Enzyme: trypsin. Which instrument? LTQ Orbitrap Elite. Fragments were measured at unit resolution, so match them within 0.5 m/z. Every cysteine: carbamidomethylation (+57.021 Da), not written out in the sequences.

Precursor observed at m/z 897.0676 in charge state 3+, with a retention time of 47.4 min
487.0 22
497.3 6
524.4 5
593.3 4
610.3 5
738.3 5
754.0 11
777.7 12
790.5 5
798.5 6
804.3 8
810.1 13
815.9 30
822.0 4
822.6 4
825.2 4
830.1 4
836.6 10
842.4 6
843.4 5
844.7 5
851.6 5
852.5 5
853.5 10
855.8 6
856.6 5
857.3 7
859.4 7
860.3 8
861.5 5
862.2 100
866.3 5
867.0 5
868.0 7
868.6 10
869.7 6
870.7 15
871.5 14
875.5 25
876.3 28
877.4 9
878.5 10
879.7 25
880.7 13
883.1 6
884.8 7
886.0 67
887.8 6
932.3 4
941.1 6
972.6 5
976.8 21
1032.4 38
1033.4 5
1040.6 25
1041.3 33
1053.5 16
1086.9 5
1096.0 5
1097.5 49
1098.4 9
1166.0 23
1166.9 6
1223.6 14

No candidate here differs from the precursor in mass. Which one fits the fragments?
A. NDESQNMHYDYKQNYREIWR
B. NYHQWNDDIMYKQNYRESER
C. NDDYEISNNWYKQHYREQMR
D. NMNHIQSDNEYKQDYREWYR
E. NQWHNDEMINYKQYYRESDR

Pick D, NMNHIQSDNEYKQDYREWYR.

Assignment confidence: 99%
Assignments:
- y6^2, 487.0
- b4, 497.3
- y3, 524.4
- b5-NH3, 593.3
- b5, 610.3
- b6, 738.3
- y10^2, 754.0
- y17^3, 777.7
- y18^3, 815.9
- y12^2, 875.5
- b15^2, 941.1
- y6, 972.6
- y14^2, 976.8
- y15^2, 1040.6
- y16^2, 1097.5
- y17^2, 1166.0